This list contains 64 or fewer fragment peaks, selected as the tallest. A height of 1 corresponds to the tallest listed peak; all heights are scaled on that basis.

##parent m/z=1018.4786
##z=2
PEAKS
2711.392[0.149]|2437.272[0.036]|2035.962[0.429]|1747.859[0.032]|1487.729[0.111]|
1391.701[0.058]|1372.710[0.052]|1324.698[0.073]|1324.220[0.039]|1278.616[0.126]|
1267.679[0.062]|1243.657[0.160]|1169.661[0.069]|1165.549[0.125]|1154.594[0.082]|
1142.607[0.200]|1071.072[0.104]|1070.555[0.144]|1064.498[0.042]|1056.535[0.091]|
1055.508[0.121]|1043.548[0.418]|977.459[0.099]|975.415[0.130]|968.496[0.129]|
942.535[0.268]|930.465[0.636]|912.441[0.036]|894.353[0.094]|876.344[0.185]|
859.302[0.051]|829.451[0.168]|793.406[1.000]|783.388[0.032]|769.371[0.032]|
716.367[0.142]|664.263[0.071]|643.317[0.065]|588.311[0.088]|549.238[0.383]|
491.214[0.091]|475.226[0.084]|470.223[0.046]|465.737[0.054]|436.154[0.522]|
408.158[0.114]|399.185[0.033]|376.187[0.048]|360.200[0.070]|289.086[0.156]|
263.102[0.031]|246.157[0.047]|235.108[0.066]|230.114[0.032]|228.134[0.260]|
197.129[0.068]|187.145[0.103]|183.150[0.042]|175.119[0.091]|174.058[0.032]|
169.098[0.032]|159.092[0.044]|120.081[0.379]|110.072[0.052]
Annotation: 175.119 y1; 246.157 y2; 793.406 y7; 930.465 y8; 465.737 y8++; 1043.548 y9; 1142.607 y10; 1243.657 y11; 1372.710 y12; 1487.729 y13; 1747.859 y15; 174.058 b1; 289.086 b2; 436.154 b3; 549.238 b4; 664.263 b5; 894.353 b7; 912.441 y8-H2O; 876.344 b7-H2O; 975.415 b8-H2O; 408.158 a3; 2035.962 prec; 235.108 DF-CO internal; 263.102 DF internal; 376.187 DFL internal; 491.214 DFLD internal; 110.072 H immonium; 120.081 F immonium
Best candidate: (+42.01)-MDFLDETVIHPMTAFAR
Certainty: 90%
PTMs: acetylation on the N-terminus
Calculated mass: 2034.9543 Da
Matched intensity: 64%
Bonds covered: 12 of 16
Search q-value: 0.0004
Measured neutral mass: 2034.943 Da

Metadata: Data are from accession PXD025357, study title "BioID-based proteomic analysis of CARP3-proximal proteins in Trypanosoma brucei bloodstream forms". Taxonomy: Trypanosoma brucei. Experimental condition: material: cells; time: bloodstream form. Enzyme: trypsin. Acquisition instrument: Q Exactive. The software merged each recognised isotope cluster into one peak at charge 1.